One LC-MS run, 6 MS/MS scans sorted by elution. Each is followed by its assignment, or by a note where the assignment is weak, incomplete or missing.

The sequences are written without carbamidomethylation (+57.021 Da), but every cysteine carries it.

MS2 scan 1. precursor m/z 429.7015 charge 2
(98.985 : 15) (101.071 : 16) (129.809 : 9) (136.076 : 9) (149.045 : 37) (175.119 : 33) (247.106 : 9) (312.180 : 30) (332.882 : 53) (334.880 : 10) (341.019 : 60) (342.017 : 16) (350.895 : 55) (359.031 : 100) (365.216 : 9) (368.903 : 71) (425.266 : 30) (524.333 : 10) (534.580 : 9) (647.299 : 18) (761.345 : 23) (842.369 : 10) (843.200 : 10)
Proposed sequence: unassigned

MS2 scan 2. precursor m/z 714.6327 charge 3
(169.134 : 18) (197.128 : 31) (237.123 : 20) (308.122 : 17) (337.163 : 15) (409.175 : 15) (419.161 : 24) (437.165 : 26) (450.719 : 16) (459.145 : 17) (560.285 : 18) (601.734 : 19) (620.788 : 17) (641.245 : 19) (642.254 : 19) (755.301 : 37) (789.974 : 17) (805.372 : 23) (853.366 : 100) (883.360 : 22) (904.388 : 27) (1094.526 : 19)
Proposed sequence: unidentified

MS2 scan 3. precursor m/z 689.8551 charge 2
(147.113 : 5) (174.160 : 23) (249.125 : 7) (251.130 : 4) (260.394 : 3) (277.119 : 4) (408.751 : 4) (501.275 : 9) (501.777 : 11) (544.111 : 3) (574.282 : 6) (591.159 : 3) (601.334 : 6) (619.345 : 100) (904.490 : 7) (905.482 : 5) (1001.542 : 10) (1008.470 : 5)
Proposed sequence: no reliable match

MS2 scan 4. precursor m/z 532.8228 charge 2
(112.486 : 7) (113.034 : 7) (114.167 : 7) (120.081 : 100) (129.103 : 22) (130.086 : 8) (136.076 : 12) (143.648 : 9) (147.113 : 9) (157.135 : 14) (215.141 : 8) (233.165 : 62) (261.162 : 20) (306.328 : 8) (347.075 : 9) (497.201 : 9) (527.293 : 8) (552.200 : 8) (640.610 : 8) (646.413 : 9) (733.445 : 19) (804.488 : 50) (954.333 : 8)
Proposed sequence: no peptide assigned

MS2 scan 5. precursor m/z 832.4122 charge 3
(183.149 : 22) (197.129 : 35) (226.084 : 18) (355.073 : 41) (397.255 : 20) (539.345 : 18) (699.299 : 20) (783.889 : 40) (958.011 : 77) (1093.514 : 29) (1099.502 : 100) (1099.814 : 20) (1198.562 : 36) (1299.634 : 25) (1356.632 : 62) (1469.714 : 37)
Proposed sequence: unknown

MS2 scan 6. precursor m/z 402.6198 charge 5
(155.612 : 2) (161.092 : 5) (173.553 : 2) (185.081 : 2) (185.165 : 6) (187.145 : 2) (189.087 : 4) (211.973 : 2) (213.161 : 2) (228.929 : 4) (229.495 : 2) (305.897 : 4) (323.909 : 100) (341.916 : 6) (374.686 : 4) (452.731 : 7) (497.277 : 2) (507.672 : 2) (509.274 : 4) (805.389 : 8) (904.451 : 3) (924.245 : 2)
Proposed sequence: not identified

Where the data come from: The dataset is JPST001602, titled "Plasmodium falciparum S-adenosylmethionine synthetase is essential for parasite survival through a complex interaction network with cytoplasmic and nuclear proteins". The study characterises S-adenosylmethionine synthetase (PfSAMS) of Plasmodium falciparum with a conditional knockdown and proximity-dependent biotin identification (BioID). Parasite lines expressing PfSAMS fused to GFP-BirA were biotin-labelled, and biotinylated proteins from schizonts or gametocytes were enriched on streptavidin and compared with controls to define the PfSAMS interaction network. For digestion, trypsin was used. Tandem mass spectra were obtained by HCD.